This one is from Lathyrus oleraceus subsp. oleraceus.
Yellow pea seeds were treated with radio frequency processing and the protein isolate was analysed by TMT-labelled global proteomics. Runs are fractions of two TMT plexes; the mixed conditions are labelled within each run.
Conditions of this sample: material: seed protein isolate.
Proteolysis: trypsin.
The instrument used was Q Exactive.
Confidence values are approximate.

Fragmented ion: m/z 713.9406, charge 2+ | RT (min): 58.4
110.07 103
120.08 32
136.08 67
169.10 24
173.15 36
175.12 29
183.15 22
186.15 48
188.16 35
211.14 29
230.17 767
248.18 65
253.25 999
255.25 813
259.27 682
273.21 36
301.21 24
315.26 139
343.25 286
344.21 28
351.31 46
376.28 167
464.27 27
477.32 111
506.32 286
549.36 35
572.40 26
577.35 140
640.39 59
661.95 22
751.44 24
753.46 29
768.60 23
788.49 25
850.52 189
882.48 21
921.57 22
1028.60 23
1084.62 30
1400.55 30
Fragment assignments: y1 +K[+229.1629] at 376.28; y2 +T at 477.32; y3 +Y at 640.39; y5 +PL at 850.52; y7 +YA at 1084.62; b1 +[+229.1629]-L at 343.25; b2 +Y at 506.32; b3 +A at 577.35; a1 at 315.26; a3 at 549.36; imm. Y at 136.08; whole tag at 230.17
Proposed sequence: [+229.1629]-LYAPLYTK[+229.1629] (99%)
Mods: a TMT 6/10/11-plex tag on the N-terminus and a TMT 6/10/11-plex tag on K8 | Calculated monoisotopic mass: 1425.8637 Da | Precursor error: +2.0 ppm | Share of listed intensity explained: 41% | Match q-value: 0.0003 | Protein match: Nucleosome assembly protein 1 (KIW84_058051, A0A9D4X5C7) | Residues: 135-142 | Protein's organism: Pisum sativum | Neutral mass: 1425.867 Da